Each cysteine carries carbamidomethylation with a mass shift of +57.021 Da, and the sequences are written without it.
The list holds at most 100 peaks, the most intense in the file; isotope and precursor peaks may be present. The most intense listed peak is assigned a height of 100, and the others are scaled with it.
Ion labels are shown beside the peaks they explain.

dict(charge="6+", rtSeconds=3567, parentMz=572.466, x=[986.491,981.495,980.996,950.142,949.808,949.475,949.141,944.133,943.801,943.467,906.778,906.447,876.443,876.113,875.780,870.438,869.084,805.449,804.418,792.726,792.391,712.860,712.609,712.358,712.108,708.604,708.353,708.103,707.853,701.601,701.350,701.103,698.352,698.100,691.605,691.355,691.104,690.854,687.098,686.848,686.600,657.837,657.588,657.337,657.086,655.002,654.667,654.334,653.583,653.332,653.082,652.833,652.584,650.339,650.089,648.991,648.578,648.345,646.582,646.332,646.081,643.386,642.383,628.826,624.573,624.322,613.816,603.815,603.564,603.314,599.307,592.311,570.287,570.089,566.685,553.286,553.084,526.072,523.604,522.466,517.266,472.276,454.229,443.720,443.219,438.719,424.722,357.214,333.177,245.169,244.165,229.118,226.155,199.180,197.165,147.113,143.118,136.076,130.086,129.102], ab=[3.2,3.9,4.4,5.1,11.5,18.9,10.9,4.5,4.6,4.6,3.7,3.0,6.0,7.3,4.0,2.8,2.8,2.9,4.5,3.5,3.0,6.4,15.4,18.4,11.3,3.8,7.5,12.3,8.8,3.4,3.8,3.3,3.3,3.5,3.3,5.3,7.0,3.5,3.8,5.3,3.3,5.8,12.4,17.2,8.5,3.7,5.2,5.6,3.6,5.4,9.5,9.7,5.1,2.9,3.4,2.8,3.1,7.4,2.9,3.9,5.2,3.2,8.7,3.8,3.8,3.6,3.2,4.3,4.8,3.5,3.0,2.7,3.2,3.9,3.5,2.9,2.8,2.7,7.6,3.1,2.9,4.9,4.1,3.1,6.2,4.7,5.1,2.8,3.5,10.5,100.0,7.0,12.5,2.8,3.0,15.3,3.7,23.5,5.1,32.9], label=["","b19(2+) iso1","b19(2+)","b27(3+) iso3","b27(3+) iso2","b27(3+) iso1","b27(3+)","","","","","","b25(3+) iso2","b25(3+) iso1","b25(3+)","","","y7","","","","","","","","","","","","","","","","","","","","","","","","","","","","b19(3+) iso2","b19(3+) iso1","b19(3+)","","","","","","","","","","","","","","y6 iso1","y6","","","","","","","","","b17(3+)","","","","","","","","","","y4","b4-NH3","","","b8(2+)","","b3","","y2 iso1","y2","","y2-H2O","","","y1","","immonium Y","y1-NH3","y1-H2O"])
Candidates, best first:
  KLDNPNGHVDTSRGIVAADGRVHTNYGIIDPK	very likely
Chemical formula: C147H237N47O48
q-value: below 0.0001
Source protein: Protein 4.1 homolog isoform X1 (LOC113494423, A0A7E5VJS5)
Location: 1462-1493
Taxon: Trichoplusia ni

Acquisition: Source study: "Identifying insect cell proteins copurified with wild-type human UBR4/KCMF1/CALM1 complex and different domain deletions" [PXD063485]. In terms of species, the sample is from Trichoplusia ni. The sample: strain: High Five cells; material: purified recombinant human UBR4/KCMF1/CALM1 complex with copurified insect proteins; extract: HisTrap affinity and size-exclusion purification. Digestion enzyme: trypsin. Note that the data were acquired on Orbitrap Exploris 480 with HCD fragmentation.